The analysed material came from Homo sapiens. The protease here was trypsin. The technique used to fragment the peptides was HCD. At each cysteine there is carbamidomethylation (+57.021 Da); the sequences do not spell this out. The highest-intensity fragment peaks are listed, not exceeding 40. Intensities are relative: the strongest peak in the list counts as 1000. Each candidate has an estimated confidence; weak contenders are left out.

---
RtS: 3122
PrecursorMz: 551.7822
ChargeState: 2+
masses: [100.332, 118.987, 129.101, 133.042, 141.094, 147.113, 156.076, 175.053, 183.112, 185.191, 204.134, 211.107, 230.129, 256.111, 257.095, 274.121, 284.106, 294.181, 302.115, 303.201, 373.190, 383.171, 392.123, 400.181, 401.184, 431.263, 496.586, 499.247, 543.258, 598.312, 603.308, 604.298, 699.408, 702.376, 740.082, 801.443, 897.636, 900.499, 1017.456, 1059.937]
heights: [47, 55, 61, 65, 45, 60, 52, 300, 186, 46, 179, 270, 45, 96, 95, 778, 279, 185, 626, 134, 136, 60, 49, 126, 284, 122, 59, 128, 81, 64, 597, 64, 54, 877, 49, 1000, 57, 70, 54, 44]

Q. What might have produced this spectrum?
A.
- [+42.0106]-CVVVGDGAVGK: 99%

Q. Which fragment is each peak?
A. 147.11 is y1; 204.13 is y2; 303.20 is y3; 431.26 is y5; 603.31 is y7; 702.38 is y8; 801.44 is y9; 302.12 is b2; 401.18 is b3; 129.10 is y1-H2O; 284.11 is b2-H2O; 383.17 is b3-H2O; 175.05 is a1; 274.12 is a2; 373.19 is a3; 133.04 is immonium C(cam)

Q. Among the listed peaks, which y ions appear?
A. y1, y2, y3, y5, y7, y8 and y9.

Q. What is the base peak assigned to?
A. The peak at m/z 801.443 belongs to y9, i.e. the last 9 residues (VVGDGAVGK), charge 1+.

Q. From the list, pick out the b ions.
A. b2 and b3.

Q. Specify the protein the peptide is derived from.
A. Cell division control protein 42 homolog (CDC42, P60953), residues 6 to 16; number of other genes with the same peptide: 6.